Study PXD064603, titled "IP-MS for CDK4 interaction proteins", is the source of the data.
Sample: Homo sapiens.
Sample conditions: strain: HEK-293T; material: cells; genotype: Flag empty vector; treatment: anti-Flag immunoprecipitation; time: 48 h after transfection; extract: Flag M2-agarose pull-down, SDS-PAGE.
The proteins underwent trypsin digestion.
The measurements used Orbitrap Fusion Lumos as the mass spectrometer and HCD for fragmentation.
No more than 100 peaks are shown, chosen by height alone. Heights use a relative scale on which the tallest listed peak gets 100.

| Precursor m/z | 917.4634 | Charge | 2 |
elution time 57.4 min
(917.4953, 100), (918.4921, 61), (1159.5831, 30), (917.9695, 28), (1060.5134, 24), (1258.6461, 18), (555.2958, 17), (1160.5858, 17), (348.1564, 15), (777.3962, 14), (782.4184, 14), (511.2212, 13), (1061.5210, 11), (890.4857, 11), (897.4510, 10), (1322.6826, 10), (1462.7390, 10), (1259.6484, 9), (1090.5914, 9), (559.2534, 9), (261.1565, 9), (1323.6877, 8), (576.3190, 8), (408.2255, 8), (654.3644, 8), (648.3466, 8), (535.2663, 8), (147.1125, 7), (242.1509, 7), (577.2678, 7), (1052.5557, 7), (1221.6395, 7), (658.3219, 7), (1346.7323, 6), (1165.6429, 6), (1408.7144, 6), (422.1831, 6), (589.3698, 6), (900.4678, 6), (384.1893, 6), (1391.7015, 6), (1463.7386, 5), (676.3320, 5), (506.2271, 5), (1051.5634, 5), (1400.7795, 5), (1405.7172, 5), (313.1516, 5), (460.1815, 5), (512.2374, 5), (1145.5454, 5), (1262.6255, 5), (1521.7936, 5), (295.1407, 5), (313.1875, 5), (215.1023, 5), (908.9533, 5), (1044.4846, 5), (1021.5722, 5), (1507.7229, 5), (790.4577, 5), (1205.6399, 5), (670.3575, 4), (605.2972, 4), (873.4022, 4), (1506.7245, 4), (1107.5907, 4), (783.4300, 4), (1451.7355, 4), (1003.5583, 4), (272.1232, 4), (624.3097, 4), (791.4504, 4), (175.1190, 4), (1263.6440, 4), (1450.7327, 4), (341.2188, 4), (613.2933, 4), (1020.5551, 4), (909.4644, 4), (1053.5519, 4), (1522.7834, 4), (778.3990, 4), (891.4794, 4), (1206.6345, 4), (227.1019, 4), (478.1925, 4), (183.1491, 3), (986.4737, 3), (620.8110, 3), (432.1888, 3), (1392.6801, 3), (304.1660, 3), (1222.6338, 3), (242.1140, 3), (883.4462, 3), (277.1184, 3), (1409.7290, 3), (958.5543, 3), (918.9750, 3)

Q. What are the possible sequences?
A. PGSAAQTNSMVTLGC(+57.02)LVK - 99%

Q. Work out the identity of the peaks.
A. 147.1125 y1, 576.3190 y5, 790.4577 y7, 1020.5551 y9, 1107.5907 y10, 1221.6395 y11, 1322.6826 y12, 1450.7327 y13, 1521.7936 y14, 242.1140 b3, 313.1516 b4, 384.1893 b5, 512.2374 b6, 613.2933 b7, 1044.4846 b11, 1145.5454 b12, 295.1407 b4-H2O, 908.9533 parent-NH3^2+, 1222.6338 y11 iso1, 1323.6877 y12 iso1, 1451.7355 y13 iso1